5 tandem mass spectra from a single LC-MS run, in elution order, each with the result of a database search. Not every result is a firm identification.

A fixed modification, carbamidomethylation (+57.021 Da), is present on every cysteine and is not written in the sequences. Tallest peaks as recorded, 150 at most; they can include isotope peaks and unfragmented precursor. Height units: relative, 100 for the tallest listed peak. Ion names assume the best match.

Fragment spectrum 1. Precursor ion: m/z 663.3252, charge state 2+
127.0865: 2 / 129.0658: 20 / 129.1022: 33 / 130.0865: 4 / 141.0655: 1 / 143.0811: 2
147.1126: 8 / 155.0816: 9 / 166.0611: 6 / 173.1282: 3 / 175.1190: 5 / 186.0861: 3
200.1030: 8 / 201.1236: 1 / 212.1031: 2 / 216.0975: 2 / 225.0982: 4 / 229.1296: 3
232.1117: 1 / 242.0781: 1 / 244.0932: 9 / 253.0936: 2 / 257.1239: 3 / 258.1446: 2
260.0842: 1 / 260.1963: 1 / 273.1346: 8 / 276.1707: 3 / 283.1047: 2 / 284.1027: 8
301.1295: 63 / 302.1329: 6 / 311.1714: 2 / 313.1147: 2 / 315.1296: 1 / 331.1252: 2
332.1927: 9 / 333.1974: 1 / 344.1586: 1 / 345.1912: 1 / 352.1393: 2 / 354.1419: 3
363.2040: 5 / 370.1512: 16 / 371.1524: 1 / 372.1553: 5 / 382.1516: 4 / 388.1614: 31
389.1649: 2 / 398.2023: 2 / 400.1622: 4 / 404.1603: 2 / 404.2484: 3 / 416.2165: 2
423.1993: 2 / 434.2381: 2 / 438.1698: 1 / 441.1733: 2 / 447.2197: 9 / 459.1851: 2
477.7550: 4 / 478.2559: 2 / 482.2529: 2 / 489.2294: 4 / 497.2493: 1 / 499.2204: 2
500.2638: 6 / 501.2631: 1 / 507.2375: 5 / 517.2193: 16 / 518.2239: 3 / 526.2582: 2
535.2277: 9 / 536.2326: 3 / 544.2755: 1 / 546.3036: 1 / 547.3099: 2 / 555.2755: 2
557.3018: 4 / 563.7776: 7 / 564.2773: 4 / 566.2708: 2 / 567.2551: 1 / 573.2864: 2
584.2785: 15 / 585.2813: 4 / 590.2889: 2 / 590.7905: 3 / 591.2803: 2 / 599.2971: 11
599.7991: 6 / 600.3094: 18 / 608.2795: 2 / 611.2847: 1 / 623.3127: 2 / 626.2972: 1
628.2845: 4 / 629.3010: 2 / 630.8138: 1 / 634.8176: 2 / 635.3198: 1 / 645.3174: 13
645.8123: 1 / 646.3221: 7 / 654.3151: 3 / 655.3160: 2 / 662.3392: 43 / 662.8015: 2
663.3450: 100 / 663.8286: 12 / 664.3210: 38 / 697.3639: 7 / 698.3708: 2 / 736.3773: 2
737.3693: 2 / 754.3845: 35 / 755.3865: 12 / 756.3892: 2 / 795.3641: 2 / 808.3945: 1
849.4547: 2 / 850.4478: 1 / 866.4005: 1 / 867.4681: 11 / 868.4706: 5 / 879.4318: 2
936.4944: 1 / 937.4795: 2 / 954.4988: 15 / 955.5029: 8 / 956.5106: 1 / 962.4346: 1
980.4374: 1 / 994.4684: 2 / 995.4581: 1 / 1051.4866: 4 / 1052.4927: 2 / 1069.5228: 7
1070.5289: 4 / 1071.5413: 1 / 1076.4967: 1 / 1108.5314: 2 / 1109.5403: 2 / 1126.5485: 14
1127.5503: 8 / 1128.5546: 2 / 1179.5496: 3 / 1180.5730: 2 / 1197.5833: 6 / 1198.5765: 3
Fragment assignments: 129.0658 is b2; 129.1022 is y1-H2O; 130.0865 is y1-NH3; 143.0811 is int AA; 147.1126 is y1; 173.1282 is int SL-CO; 186.0861 is int GQ; 200.1030 is b3; 201.1236 is int SL; 225.0982 is int HN[Deamidated]-CO; 229.1296 is a4; 244.0932 is int AGD; 253.0936 is int HN[Deamidated]; 257.1239 is b4; 258.1446 is y2-NH3; 315.1296 is int AAGD; 331.1252 is int AGDS; 332.1927 is y3; 333.1974 is y3 isotope; 344.1586 is a5; 354.1419 is b5-H2O; 372.1553 is b5; 423.1993 is int GLHN[Deamidated]; 434.2381 is y8++; 438.1698 is int HN[Deamidated]GQ; 441.1733 is b6-H2O; 447.2197 is y4; 459.1851 is b6; 477.7550 is y9++; 478.2559 is y9++ isotope; 526.2582 is y10-H2O++; 563.7776 is y11++; 564.2773 is y11++ isotope; 567.2551 is y5-NH3; 584.2785 is y5; 585.2813 is y5 isotope; 590.2889 is y12-H2O++; 599.2971 is y12++; 599.7991 is y12++ isotope; 611.2847 is b8-H2O; 626.2972 is y13-NH3++; 634.8176 is y13++; 635.3198 is y13++ isotope; 654.3151 is parent-H2O++; 697.3639 is y6; 698.3708 is y6 isotope; 754.3845 is y7; 755.3865 is y7 isotope; 756.3892 is y7 2nd isotope; 850.4478 is y8-NH3; 867.4681 is y8; 868.4706 is y8 isotope; 879.4318 is b10; 936.4944 is y9-H2O; 937.4795 is y9-NH3; 954.4988 is y9; 955.5029 is y9 isotope; 956.5106 is y9 2nd isotope; 994.4684 is b11; 1051.4866 is b12; 1052.4927 is b12 isotope; 1069.5228 is y10; 1070.5289 is y10 isotope; 1071.5413 is y10 2nd isotope; 1108.5314 is y11-H2O; 1109.5403 is y11-H2O isotope; 1126.5485 is y11; 1127.5503 is y11 isotope; 1128.5546 is y11 2nd isotope; 1179.5496 is b13; 1197.5833 is y12; 1198.5765 is y12 isotope
ID: GAAGDSLGLHN[Deamidated]GQK - confident
PTMs: deamidation on N11; Chemical formula: C54H88N18O21; Measured neutral mass: 1324.636 Da; Order not fixed by the main ion series: none

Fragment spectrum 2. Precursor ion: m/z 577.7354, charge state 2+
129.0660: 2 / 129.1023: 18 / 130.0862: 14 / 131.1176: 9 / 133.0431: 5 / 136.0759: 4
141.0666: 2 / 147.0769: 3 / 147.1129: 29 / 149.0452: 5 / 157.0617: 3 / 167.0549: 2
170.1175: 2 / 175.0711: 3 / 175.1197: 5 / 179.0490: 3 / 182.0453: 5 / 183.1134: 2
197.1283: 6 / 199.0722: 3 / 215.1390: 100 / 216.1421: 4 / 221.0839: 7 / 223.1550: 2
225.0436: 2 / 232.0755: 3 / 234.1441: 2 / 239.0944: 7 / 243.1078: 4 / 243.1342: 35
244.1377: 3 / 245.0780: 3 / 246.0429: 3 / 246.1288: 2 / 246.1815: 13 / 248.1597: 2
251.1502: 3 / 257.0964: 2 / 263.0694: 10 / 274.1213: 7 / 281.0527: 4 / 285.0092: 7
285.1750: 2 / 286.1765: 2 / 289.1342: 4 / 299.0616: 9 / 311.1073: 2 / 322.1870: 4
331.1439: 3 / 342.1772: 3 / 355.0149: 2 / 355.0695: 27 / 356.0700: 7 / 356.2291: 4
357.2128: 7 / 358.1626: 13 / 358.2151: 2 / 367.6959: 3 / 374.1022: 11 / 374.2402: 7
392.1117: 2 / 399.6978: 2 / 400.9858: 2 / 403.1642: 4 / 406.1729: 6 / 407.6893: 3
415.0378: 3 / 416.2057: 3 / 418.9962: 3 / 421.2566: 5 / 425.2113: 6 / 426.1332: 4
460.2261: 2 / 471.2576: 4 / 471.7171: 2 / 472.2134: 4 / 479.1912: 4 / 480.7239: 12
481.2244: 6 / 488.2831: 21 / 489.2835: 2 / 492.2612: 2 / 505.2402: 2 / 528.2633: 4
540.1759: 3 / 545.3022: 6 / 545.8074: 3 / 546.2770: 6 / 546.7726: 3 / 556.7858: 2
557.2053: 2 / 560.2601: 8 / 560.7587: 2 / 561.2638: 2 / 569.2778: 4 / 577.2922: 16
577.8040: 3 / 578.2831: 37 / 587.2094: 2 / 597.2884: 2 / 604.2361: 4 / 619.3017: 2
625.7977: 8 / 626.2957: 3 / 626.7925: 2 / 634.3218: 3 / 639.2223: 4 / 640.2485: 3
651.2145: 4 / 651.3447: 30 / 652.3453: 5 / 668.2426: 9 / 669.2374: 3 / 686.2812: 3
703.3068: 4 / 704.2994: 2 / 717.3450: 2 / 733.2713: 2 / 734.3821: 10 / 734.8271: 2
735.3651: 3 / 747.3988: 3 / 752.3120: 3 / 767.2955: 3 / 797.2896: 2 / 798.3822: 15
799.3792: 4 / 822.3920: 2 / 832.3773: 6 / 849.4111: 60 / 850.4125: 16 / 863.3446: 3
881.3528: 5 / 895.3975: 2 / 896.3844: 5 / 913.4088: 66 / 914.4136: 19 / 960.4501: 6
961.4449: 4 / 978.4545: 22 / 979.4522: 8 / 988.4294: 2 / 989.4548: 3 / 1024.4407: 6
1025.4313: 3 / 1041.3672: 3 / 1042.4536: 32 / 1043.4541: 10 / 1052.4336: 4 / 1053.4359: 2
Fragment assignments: 133.0431 is C(cam) immonium; 179.0490 is y1; 246.1288 is a2; 274.1213 is b2; 311.1073 is y5-H2O++; 403.1642 is b3; 479.1912 is y4; 639.2223 is y5; 752.3120 is y6; 863.3446 is y7-H2O; 881.3528 is y7; 1041.3672 is y8
ID: LCELCKGDC - leaning
Measured neutral mass: 1153.456 Da

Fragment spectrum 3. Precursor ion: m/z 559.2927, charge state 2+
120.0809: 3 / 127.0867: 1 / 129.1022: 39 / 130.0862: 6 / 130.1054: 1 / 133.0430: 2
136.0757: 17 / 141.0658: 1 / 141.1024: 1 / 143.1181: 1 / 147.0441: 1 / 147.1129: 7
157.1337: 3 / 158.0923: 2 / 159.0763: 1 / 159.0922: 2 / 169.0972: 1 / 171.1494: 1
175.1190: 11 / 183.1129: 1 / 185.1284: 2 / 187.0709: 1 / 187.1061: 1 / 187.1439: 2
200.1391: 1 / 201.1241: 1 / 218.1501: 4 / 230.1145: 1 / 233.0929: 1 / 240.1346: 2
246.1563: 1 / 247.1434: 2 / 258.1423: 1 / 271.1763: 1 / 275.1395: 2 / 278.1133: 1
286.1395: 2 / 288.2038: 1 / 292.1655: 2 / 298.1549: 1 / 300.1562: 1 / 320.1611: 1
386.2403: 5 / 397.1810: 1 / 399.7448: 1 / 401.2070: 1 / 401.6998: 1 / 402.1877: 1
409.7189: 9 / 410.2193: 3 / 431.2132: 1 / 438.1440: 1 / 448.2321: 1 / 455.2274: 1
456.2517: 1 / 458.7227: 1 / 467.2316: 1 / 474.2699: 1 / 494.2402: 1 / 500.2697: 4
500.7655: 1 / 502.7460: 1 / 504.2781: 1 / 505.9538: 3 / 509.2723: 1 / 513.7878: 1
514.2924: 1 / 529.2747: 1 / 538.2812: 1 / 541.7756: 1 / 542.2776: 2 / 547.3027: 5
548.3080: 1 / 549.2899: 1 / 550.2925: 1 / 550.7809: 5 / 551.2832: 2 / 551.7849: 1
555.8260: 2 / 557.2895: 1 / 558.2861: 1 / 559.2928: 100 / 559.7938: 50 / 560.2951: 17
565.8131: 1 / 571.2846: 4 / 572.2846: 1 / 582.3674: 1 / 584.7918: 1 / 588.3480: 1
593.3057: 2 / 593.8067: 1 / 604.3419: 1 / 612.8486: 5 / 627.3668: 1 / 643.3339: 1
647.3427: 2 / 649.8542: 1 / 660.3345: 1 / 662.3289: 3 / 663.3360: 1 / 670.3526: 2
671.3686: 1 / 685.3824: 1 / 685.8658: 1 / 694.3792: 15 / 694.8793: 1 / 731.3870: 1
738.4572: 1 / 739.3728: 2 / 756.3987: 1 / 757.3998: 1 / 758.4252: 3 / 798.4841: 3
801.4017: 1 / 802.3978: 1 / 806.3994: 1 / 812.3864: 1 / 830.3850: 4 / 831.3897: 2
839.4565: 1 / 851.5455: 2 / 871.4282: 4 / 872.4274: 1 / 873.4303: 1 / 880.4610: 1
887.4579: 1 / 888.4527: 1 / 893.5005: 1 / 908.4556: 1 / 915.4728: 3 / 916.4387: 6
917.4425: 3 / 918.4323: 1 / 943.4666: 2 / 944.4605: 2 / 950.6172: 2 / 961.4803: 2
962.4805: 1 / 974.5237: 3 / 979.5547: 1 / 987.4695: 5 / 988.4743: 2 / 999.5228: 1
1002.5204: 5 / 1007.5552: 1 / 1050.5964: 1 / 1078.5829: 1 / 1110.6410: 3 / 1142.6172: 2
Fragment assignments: 133.0430 is C(cam) immonium; 157.1337 is a2; 158.0923 is y1-NH3; 175.1190 is y1; 185.1284 is b2; 271.1763 is y2-NH3; 288.2038 is y2; 300.1562 is b3; 401.2070 is y6-NH3++; 409.7189 is y6++; 410.2193 is y6++ isotope; 448.2321 is y3; 456.2517 is b4; 458.7227 is y7-NH3++; 467.2316 is y7++; 494.2402 is y8-NH3++; 502.7460 is y8++; 547.3027 is y4; 548.3080 is y4 isotope; 550.2925 is parent-H2O++; 550.7809 is parent-NH3++; 551.2832 is parent-NH3++ isotope; 551.7849 is parent-NH3++ 2nd isotope; 559.2928 is parent++; 559.7938 is parent++ isotope; 560.2951 is parent++ 2nd isotope; 571.2846 is b5; 572.2846 is b5 isotope; 662.3289 is y5; 663.3360 is y5 isotope; 670.3526 is b6; 801.4017 is y6-NH3; 802.3978 is y6-NH3 isotope; 830.3850 is b7; 831.3897 is b7 isotope; 915.4728 is a8; 916.4387 is y7-NH3; 917.4425 is y7-NH3 isotope; 943.4666 is b8; 987.4695 is y8-NH3; 988.4743 is y8-NH3 isotope
ID: LADRDVCIR - confident
PTMs: only the fixed ones; Chemical formula: C45H80N16O15S; Measured neutral mass: 1116.571 Da; Order not fixed by the main ion series: none

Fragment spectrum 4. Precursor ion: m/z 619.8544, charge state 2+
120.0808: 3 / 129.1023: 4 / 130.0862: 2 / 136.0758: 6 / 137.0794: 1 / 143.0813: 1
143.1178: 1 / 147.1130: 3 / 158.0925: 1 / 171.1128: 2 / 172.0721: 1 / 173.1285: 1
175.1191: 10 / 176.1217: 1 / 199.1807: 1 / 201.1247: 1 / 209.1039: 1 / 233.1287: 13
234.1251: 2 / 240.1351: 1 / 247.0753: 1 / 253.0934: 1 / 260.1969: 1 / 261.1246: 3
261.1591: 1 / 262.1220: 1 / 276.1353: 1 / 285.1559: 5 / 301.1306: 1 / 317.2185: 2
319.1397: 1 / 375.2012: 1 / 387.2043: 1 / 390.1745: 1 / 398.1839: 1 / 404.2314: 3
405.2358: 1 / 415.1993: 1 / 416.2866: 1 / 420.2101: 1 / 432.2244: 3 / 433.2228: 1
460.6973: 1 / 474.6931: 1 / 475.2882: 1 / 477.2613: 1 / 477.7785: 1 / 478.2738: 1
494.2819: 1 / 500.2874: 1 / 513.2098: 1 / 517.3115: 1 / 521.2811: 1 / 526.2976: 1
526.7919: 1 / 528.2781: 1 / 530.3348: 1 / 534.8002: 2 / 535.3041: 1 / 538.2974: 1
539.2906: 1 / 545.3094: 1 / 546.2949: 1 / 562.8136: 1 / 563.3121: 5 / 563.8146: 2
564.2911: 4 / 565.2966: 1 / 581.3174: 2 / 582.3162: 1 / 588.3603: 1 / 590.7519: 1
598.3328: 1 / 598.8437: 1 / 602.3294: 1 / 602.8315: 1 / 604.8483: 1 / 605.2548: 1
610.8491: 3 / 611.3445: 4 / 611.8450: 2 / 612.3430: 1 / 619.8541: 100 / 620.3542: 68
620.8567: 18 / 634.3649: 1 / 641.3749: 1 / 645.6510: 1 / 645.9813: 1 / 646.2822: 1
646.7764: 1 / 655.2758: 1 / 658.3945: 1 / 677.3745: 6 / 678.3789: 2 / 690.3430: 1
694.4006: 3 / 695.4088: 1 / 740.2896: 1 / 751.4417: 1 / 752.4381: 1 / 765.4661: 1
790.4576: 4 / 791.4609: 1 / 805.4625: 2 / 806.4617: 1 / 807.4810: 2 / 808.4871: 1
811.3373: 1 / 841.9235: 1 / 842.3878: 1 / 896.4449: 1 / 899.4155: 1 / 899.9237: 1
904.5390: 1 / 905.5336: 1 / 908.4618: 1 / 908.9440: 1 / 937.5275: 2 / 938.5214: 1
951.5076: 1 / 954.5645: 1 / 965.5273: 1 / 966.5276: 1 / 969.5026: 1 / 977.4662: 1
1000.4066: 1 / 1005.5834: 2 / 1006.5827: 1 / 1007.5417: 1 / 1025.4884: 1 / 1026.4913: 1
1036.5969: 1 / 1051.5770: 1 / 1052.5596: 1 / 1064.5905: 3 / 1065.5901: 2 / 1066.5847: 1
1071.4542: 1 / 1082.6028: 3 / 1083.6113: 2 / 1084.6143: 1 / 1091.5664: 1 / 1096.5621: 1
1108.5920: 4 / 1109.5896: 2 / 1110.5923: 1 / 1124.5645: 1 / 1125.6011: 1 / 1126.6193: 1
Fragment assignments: 120.0808 is F immonium; 136.0758 is Y immonium; 137.0794 is Y immonium isotope; 143.1178 is a2; 158.0925 is y1-NH3; 171.1128 is b2; 172.0721 is int GN; 173.1285 is int LS-CO; 175.1191 is y1; 176.1217 is y1 isotope; 201.1247 is int LS; 261.1591 is int FL; 285.1559 is b3; 319.1397 is int GNF; 375.2012 is int NFL; 404.2314 is a4; 405.2358 is a4 isotope; 415.1993 is b4-NH3; 432.2244 is b4; 477.2613 is y3-NH3; 477.7785 is y7++; 494.2819 is y3; 517.3115 is a5; 528.2781 is b5-NH3; 534.8002 is y8++; 535.3041 is y8++ isotope; 545.3094 is b5; 563.3121 is y9++; 563.8146 is y9++ isotope; 564.2911 is y4-NH3; 565.2966 is y4-NH3 isotope; 581.3174 is y4; 582.3162 is y4 isotope; 610.8491 is parent-H2O++; 611.3445 is parent-NH3++; 611.8450 is parent-NH3++ isotope; 612.3430 is parent-NH3++ 2nd isotope; 619.8541 is parent++; 620.3542 is parent++ isotope; 620.8567 is parent++ 2nd isotope; 641.3749 is b6-NH3; 658.3945 is b6; 677.3745 is y5-NH3; 678.3789 is y5-NH3 isotope; 694.4006 is y5; 695.4088 is y5 isotope; 790.4576 is y6-NH3; 791.4609 is y6-NH3 isotope; 807.4810 is y6; 808.4871 is y6 isotope; 937.5275 is y7-NH3; 954.5645 is y7; 1036.5969 is a9; 1051.5770 is y8-NH3; 1064.5905 is b9; 1065.5901 is b9 isotope; 1066.5847 is b9 2nd isotope; 1108.5920 is y9-NH3; 1109.5896 is y9-NH3 isotope; 1110.5923 is y9-NH3 2nd isotope
ID: IGNFLLSYRR - confident
PTMs: none; Chemical formula: C57H91N17O14; Measured neutral mass: 1237.694 Da; Order not fixed by the main ion series: Y8-R9

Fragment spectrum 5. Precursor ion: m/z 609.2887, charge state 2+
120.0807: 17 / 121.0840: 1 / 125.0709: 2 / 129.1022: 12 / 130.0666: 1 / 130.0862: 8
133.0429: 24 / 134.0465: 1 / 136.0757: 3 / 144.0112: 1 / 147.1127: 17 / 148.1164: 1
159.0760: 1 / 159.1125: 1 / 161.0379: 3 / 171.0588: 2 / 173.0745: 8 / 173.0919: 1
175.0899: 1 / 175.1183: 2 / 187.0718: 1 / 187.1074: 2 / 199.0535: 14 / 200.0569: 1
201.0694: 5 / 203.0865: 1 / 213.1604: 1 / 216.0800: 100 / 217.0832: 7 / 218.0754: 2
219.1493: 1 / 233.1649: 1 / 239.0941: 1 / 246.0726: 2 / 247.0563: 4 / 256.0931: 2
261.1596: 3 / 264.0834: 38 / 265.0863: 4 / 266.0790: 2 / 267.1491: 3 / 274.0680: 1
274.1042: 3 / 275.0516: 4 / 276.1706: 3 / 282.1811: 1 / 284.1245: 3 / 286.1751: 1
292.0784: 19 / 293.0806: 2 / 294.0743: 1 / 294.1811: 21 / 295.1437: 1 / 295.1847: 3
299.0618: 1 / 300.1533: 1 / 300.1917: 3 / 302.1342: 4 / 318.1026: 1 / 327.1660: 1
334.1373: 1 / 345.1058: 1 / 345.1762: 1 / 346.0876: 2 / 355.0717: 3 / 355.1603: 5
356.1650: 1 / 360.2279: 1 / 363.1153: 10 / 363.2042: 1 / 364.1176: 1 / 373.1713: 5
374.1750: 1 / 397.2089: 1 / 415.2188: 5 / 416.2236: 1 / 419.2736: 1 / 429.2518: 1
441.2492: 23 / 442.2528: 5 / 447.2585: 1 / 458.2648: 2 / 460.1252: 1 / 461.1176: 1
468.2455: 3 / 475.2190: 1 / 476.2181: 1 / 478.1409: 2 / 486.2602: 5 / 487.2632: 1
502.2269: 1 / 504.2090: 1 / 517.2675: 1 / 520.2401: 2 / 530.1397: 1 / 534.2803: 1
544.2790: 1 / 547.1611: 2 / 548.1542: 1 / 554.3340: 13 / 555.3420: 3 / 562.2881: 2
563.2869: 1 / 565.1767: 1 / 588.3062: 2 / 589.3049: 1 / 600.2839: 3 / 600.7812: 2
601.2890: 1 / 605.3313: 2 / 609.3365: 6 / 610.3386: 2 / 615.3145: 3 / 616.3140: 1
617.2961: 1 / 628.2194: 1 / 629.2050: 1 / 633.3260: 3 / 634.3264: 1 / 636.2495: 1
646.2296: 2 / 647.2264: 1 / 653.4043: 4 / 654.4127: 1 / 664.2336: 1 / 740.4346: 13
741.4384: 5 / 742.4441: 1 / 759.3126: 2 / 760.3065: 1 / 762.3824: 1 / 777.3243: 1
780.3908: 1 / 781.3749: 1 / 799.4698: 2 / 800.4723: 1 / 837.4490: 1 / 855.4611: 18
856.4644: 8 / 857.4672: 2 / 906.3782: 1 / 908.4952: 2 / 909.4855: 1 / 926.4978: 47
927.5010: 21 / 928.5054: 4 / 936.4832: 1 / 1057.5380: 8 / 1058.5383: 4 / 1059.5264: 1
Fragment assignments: 120.0807 is F immonium; 121.0840 is F immonium isotope; 129.1022 is y1-H2O; 130.0862 is y1-NH3; 133.0429 is a1; 134.0465 is a1 isotope; 147.1127 is y1; 148.1164 is y1 isotope; 159.0760 is int AD-CO; 159.1125 is int SV-CO; 175.0899 is int MA-CO; 187.0718 is int AD; 187.1074 is int SV; 203.0865 is int MA; 213.1604 is int VL; 233.1649 is int LF-CO; 256.0931 is int ADS-H2O; 261.1596 is int LF; 264.0834 is a2; 265.0863 is a2 isotope; 267.1491 is int FF-CO; 274.0680 is b2-H2O; 274.1042 is int ADS; 276.1706 is y2-H2O; 282.1811 is int SVL-H2O; 284.1245 is int DSV-H2O; 292.0784 is b2; 293.0806 is b2 isotope; 294.1811 is y2; 295.1437 is int FF; 295.1847 is y2 isotope; 300.1917 is int SVL; 302.1342 is int DSV; 345.1058 is b3-H2O; 360.2279 is int VLF; 363.1153 is b3; 364.1176 is b3 isotope; 373.1713 is int ADSV; 374.1750 is int ADSV isotope; 415.2188 is int DSVL; 416.2236 is int DSVL isotope; 441.2492 is y3; 442.2528 is y3 isotope; 447.2585 is int SVLF; 478.1409 is b4; 547.1611 is b5-H2O; 554.3340 is y4; 555.3420 is y4 isotope; 565.1767 is b5; 600.2839 is parent-H2O++; 600.7812 is parent-H2O++ isotope; 646.2296 is b6-H2O; 653.4043 is y5; 654.4127 is y5 isotope; 740.4346 is y6; 741.4384 is y6 isotope; 742.4441 is y6 2nd isotope; 759.3126 is b7-H2O; 777.3243 is b7; 837.4490 is y7-H2O; 855.4611 is y7; 856.4644 is y7 isotope; 857.4672 is y7 2nd isotope; 906.3782 is b8-H2O; 908.4952 is y8-H2O; 926.4978 is y8; 927.5010 is y8 isotope; 928.5054 is y8 2nd isotope; 1057.5380 is y9; 1058.5383 is y9 isotope
ID: CMADSVLFFK - confident
PTMs: only the fixed ones; Chemical formula: C55H84N12O15S2; Measured neutral mass: 1216.563 Da; Order not fixed by the main ion series: none

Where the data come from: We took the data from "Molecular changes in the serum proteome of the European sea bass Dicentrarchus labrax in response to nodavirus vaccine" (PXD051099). Organism: Dicentrarchus labrax. The study characterises the serum proteome of European sea bass by shotgun proteomics and compares serum from fish vaccinated against red-spotted grouper nervous necrosis nodavirus (RGNNV) with serum from unvaccinated fish. Proteins were cut into peptides with trypsin. Which instrument? Orbitrap Exploris 480.